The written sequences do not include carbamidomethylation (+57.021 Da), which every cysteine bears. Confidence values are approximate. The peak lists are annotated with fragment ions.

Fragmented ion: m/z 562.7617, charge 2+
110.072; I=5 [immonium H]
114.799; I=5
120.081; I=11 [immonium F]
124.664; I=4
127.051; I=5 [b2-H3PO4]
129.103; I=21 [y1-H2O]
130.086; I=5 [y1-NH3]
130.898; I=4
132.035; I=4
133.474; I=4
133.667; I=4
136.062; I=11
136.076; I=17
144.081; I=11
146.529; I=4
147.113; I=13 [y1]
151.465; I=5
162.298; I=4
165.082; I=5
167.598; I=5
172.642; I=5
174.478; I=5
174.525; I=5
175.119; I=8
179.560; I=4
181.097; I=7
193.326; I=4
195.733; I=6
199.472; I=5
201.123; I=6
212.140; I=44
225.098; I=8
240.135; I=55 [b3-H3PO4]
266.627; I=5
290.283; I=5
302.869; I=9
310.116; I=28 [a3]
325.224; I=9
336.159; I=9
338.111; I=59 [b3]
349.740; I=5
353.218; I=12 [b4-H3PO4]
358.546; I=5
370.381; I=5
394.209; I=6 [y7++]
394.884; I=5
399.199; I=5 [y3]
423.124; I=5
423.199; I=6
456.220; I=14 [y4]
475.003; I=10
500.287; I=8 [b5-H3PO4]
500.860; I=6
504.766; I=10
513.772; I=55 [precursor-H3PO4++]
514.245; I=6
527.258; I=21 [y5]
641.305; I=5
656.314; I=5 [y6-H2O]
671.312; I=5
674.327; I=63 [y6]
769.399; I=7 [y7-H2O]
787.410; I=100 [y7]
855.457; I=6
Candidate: S(ph)GIIFAGHDK (0.99)
PTMs: phosphorylation on S1
Precursor mass error: +2.2 ppm
Intensity explained: 62%
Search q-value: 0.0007
Protein: Limbic system-associated membrane protein (LSAMP, Q13449)
Residues: 68-77
Protein's organism: Homo sapiens
Precursor neutral mass: 1123.509 Da

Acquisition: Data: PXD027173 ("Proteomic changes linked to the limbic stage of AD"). This sample is of Homo sapiens origin. Sample conditions: material: brain tissue, entorhinal cortex; clinical group: Alzheimer's disease (Braak stage III-IV); extract: Fe(III)-IMAC phosphopeptide enrichment. The protease used was trypsin. Acquisition: HCD on Q Exactive HF.